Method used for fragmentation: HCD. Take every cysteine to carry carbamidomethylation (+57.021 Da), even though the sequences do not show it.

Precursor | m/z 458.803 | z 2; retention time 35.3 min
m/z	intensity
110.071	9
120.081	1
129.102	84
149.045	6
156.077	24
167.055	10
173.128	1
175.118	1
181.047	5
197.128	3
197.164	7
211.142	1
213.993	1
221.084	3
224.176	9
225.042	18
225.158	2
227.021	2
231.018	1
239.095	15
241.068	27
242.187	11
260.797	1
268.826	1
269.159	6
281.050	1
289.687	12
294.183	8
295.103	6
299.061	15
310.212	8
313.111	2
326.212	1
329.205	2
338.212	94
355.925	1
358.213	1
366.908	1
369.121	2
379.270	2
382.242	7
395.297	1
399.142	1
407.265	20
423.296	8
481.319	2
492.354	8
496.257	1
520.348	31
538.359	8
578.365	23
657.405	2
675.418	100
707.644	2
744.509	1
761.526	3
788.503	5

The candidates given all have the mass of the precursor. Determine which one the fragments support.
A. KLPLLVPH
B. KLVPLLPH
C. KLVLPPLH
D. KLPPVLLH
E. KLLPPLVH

D, namely KLPPVLLH. In terms of matched b and y ions, the counts are 8 for A, 6 for B, 7 for C, 11 for D and 6 for E.

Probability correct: 99%
Assignments: 156.077 -> y1+, 269.159 -> y2+, 382.242 -> y3+, 481.319 -> y4+, 578.365 -> y5+, 289.687 -> y5++, 675.418 -> y6+, 338.212 -> y6++, 788.503 -> y7+, 242.187 -> b2+, 761.526 -> b7+, 224.176 -> b2-H2O+, 225.158 -> b2-NH3+, 744.509 -> b7-NH3+, 197.128 -> int. PV, 211.142 -> int. LP, 294.183 -> int. PPV, 310.212 -> int. PVL, 407.265 -> int. LPPV, 423.296 -> int. PVLL, 520.348 -> int. PPVLL, 110.071 -> H immonium